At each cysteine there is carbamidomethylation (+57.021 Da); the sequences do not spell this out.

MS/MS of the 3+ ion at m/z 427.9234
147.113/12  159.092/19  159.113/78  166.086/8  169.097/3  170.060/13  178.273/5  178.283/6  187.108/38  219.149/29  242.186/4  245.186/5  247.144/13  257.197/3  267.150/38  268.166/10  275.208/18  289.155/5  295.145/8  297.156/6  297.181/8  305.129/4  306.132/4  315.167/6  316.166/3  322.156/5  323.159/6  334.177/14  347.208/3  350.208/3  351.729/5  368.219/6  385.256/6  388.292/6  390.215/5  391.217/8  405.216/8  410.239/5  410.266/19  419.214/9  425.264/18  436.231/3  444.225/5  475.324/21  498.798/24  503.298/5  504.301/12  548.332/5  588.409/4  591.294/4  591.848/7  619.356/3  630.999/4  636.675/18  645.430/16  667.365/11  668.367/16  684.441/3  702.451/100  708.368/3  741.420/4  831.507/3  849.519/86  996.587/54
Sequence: VSVFFGGLSIKK
Est. probability: 99%
Molecular formula: C62H100N14O15 | Calculated monoisotopic mass: 1280.7493 Da | Intensity explained: 71% | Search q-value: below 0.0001 | Order taken from the database: none
Annotated peaks:
- 702.451: y7
- 849.519: y8
- 159.113: a2
- 996.587: y9
- 187.108: b2
- 267.150: int. FF-CO
- 219.149: int. VF-CO
- 498.798: y9(2+)
- 475.324: y4
- 275.208: y2
- 425.264: y8(2+)
- 645.430: y6
- 334.177: int. SVF
- 247.144: int. VF
- 147.113: y1
- 268.166: b3-H2O
- 295.145: int. FF
- 591.848: y11(2+)
- 388.292: y3
- 315.167: int. GGLS
- 548.332: y10(2+)
- 351.729: y7(2+)
- 588.409: y5
- 242.186: int. IK
- 257.197: y2-H2O
- 316.166: int. SVF-H2O
- 169.097: b2-H2O
- 684.441: y7-H2O
- 831.507: y8-H2O

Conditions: Species listed for the study: Homo sapiens and Mus musculus. Conditions of this sample: genotype: JMJD5 wild type. The proteins were cleaved with trypsin. The measurements used Orbitrap Fusion Lumos as the mass spectrometer and HCD for fragmentation.